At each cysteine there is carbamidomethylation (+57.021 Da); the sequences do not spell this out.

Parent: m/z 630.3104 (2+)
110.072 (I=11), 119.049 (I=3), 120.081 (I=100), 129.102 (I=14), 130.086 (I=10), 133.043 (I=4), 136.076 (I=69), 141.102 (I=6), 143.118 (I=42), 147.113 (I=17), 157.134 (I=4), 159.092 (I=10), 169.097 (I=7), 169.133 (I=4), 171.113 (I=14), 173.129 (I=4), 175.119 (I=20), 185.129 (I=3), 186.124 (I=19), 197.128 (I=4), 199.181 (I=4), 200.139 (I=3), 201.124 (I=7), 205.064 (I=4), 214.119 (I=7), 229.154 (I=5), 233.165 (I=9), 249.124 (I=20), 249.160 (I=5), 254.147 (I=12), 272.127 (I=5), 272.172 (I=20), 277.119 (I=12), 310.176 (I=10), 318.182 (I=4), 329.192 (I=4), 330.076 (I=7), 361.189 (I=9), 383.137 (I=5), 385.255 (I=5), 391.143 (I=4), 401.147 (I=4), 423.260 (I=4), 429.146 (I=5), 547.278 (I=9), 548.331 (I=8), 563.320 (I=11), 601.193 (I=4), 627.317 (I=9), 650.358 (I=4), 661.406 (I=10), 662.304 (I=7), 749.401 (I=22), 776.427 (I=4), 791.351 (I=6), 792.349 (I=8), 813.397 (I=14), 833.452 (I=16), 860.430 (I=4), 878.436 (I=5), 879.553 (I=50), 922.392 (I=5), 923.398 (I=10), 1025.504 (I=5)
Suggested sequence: GIFEWGM(+15.99)LYK (0.99)
Molecular formula: C61H86N12O15S
Calculated monoisotopic mass: 1258.6056 Da
Error: +0.5 ppm
Intensity explained: 53%
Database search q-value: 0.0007
Observed mass: 1258.606 Da
Fragment assignments: 120.081 [Imm-F] | 129.102 [y1-H2O] | 130.086 [y1-NH3] | 136.076 [Imm-Y] | 143.118 [a2] | 147.113 [y1] | 159.092 [Imm-W] | 171.113 [b2] | 205.064 [int. GM(+15.99)] | 249.124 [int. FE-CO] | 277.119 [int. FE] | 310.176 [y2] | 318.182 [b3] | 391.143 [int. WGM(+15.99)] | 423.260 [y3] | 563.320 [y5-CH4SO] | 627.317 [y5] | 749.401 [y6-CH4SO] | 813.397 [y6] | 878.436 [y7-CH4SO] | 1025.504 [y8-CH4SO]

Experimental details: The study covers Spodoptera frugiperda and Trichoplusia ni. Sample details: strain: Sf21; material: cells; extract: tryptic peptides, high pH reversed-phase prefractionated; method: MaxQuant Andromeda peak list, HCD FTMS. Enzymatic digestion was performed using trypsin. Fragment peaks have been charge-reduced to 1+ wherever their charge could be determined.